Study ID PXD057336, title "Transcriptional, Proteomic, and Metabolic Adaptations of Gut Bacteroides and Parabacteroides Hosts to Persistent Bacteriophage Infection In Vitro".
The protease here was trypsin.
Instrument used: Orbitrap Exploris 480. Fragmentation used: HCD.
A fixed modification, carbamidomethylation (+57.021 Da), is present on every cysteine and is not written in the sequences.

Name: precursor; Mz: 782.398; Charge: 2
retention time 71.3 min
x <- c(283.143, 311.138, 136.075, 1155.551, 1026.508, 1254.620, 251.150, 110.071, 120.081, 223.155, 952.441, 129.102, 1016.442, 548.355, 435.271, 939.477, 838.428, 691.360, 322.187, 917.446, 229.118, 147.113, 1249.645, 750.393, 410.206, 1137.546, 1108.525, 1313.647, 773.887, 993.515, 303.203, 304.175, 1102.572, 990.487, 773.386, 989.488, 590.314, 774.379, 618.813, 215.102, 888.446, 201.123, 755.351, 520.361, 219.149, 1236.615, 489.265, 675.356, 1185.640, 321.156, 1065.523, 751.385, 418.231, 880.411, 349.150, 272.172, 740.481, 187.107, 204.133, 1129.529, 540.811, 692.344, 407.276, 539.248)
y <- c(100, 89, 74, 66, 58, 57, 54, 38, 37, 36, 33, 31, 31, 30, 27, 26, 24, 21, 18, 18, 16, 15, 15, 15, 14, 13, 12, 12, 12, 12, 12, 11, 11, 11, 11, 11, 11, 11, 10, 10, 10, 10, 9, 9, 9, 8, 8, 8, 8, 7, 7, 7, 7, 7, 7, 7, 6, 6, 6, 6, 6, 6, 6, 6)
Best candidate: HLALLPYVTDM(ox)M(ox)K - good
Cleavages seen: 5 of 12 | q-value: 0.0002 | Neutral mass: 1562.781 Da | Stretches of unproven order: H1-L2, P6-M12
Fragment assignments: immonium H (110.071), y1-H2O+ (129.102), immonium Y (136.075), y1+ (147.113), a2+ (223.155), b2+ (251.150), b3-H2O+ (304.175), b3+ (322.187), a4+ (407.276), b4+ (435.271), a5+ (520.361), b5+ (548.355), prec-H2O++ (773.386), prec-NH3++ (773.887), y8-CH4SO+ (952.441), y8+ (1016.442), y9-CH4SO+ (1065.523), y9+ (1129.529), y11-CH4SO+ (1249.645), y11+ (1313.647)